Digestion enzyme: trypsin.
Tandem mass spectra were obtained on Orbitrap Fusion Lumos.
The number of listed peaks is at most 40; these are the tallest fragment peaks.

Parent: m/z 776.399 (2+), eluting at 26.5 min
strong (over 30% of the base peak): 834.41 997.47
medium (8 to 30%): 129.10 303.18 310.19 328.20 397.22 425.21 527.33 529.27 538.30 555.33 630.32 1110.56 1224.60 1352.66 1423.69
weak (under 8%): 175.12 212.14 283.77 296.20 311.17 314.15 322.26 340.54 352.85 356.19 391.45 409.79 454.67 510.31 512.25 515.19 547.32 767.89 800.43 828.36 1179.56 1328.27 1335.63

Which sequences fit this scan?
KAQNIYGFTPEQR (99%)

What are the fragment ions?
175.12 y1+ | 303.18 y2+ | 310.19 b3-H2O+ | 311.17 b3-NH3+ | 314.15 int(AQN) | 328.20 b3+ | 356.19 int(QNI) | 425.21 b4-NH3+ | 512.25 y4-NH3+ | 527.33 a5+ | 529.27 y4+ | 538.30 b5-NH3+ | 555.33 b5+ | 630.32 y5+ | 767.89 prec-NH3++ | 834.41 y7+ | 997.47 y8+ | 1110.56 y9+ | 1224.60 y10+ | 1335.63 y11-NH3+ | 1352.66 y11+ | 1423.69 y12+

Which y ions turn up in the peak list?
y1, y2, y4, y5, y7, y8, y9, y10, y11 and y12.

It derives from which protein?
Peptidase M13 (CTM53_01135, A0AAJ3RQY7), residues 599 to 611; it is shared, with other genes numbering 12.

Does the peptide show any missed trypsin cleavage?
Yes: after K1 (1 in all).

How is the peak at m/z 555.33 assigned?
The peak at m/z 555.33 belongs to b5+, i.e. the first 5 residues (KAQNI), charge 1+.